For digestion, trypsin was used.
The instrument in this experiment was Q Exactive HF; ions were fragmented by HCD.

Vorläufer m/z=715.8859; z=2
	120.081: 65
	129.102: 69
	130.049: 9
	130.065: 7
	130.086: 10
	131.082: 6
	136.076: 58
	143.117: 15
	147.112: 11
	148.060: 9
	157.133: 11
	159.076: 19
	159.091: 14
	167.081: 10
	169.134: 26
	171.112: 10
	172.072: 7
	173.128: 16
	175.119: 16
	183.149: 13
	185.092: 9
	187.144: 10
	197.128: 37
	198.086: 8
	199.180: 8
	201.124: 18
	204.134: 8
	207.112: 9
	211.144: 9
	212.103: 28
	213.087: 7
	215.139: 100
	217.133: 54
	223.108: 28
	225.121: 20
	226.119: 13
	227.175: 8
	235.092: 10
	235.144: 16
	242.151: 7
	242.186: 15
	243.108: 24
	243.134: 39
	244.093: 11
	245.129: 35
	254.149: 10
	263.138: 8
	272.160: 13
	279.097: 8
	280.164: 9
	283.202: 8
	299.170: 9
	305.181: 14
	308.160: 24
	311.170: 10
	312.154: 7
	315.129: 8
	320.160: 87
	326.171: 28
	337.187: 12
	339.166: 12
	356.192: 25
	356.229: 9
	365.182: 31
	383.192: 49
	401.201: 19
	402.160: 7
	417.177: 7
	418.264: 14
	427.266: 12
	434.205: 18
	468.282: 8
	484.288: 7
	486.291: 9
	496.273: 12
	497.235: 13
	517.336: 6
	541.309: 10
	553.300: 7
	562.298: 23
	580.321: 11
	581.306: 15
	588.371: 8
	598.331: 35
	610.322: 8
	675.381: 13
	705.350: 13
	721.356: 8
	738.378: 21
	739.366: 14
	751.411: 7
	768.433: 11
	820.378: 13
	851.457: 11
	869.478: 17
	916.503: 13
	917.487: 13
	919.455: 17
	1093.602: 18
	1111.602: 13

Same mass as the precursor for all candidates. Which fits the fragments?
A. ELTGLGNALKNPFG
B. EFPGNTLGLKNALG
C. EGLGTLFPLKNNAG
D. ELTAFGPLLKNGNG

A, that is, ELTGLGNALKNPFG. Number of matched b and y ions: 10 for A, 0 for B, 0 for C and 3 for D.

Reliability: very high, 99%
Identified fragments:
- 223.11: y2
- 320.16: y3
- 434.21: y4
- 562.30: y5
- 675.38: y6
- 917.49: y9
- 243.13: b2
- 401.20: b4
- 869.48: b9
- 1111.60: b11
- 417.18: y4-NH3
- 225.12: b2-H2O
- 326.17: b3-H2O
- 383.19: b4-H2O
- 496.27: b5-H2O
- 553.30: b6-H2O
- 738.38: b8-H2O
- 739.37: b8-NH3
- 851.46: b9-H2O
- 1093.60: b11-H2O
- 215.14: a2
- 243.11: int GNA
- 254.15: int LTG-H2O
- 272.16: int LTG
- 299.17: int NAL
- 356.19: int LGNA
- 356.23: int LKN
- 427.27: int NALK
- 120.08: immonium F